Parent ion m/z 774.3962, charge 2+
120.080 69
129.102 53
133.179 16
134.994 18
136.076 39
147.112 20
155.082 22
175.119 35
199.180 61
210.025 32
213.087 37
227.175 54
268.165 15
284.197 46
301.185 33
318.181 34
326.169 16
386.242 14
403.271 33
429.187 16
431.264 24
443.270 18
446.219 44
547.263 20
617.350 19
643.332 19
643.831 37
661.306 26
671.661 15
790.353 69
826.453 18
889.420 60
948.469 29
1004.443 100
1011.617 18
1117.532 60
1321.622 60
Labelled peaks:
175.119: y1
446.219: y4
547.263: y5
661.306: y6
790.353: y7
889.420: y8
1004.443: y9
1117.532: y10
1321.622: y12
227.175: b2
284.197: b3
431.264: b4
429.187: y4-NH3
199.180: a2
403.271: a4
318.181: int. LGF
120.080: imm F
Candidate peptides:
  LLGFLDVENTPCAR	99%
Chemical formula: C68H110N18O21S
Calculated monoisotopic mass: 1546.7814 Da
Precursor mass error: -2.3 ppm
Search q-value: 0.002
From protein: Cytochrome c oxidase assembly protein COX20, mitochondrial (COX20, Q5RI15)
Protein positions: 18-31
Neutral mass: 1546.778 Da
Stretches of unproven order: P11-A13

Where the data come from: Species listed for the study: Homo sapiens and Mus musculus. Digestion of the proteins employed trypsin. These spectra were measured on Q Exactive.